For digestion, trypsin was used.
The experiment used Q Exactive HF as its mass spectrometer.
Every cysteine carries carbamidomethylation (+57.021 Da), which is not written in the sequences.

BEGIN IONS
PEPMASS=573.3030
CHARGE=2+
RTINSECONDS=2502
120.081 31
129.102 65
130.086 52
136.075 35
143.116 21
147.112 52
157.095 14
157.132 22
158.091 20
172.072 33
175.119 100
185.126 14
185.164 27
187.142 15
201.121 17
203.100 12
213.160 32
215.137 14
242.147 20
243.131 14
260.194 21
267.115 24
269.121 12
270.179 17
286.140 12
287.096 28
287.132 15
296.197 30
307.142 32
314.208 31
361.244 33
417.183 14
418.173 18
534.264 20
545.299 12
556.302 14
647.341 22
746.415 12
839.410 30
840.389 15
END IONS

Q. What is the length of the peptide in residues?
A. The peptide is 10 residues long.

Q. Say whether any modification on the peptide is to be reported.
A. No.

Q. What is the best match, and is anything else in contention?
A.
#1 NGDLVIVQCK (almost certain, 99%)

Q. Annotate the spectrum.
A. 129.102 -> y1-H2O+ | 130.086 -> y1-NH3+ | 147.112 -> y1+ | 172.072 -> b2+ | 287.096 -> b3+ | 307.142 -> y2+ | 418.173 -> y3-NH3+ | 534.264 -> y4+ | 647.341 -> y5+ | 746.415 -> y6+